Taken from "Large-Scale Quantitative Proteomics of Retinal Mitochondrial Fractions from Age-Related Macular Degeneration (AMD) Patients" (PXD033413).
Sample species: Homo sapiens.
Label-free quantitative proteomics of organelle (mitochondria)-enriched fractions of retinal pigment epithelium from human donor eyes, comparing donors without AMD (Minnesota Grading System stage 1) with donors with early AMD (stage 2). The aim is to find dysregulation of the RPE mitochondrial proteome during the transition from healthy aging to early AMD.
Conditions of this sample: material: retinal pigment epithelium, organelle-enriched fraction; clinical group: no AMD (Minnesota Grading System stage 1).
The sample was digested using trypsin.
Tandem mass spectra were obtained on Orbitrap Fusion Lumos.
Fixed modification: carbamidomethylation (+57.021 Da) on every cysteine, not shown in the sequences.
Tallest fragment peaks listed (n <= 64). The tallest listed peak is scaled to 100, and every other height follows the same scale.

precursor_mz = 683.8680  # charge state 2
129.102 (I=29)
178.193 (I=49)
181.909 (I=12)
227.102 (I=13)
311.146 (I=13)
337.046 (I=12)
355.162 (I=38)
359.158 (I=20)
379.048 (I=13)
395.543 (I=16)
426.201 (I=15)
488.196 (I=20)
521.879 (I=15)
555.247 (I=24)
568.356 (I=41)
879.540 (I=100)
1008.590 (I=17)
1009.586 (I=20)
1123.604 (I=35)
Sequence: DKDEPTLPAKPR
Estimated confidence: 0.90
Formula: C59H99N17O20
Bond coverage: 4 of 11
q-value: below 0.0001
Organism: Homo sapiens
Explained peaks: y(8) at 879.540, y(5) at 568.356, y(10) at 1123.604, b(3) at 359.158, b(4) at 488.196, y(9) isotope at 1009.586, y(9) at 1008.590, b(2)-NH3 at 227.102